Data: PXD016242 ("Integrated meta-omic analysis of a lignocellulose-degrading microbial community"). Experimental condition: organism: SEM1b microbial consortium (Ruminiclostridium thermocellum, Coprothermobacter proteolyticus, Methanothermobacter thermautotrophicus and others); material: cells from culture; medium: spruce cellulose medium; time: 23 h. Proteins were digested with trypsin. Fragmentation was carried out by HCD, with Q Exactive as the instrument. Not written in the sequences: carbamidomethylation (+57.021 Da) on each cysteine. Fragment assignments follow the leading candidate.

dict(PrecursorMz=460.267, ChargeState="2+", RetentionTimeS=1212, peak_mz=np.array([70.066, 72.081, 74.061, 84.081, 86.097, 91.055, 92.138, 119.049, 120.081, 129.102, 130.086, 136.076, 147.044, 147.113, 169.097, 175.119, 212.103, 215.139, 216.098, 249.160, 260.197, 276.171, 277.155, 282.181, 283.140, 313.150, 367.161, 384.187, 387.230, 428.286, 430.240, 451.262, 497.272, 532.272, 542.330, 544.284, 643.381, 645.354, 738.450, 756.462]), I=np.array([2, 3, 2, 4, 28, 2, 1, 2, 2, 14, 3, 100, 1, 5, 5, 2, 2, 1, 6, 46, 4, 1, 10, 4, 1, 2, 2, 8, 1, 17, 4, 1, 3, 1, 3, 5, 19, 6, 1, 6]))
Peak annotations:
| m/z | ion |
|---|---|
| 70.066 | imm(P) |
| 74.061 | imm(T) |
| 84.081 | imm(K-NH3) |
| 86.097 | imm(L/I) |
| 129.102 | y1-H2O |
| 130.086 | y1-NH3 |
| 136.076 | imm(Y) |
| 147.113 | y1 |
| 169.097 | PA internal |
| 212.103 | NP internal |
| 215.139 | LT internal |
| 216.098 | TN internal |
| 249.160 | a2 |
| 260.197 | y2 |
| 277.155 | b2 |
| 282.181 | PAI internal |
| 283.140 | NPA internal |
| 313.150 | TNP internal |
| 384.187 | TNPA internal |
| 428.286 | y4 |
| 451.262 | precursor-H2O++ |
| 542.330 | y5 |
| 643.381 | y6 |
| 738.450 | y7-H2O |
| 756.462 | y7 |
Candidate: YLTNPAIK (99%)
Modified residues: none; Formula: C43H70N10O12; Cleavages seen: 6 of 7; From protein: Fe-S oxidoreductase (COPRO5265_1239, B5Y9U8); Position in protein: 445-452; Residues whose order the peaks leave open: P5-A6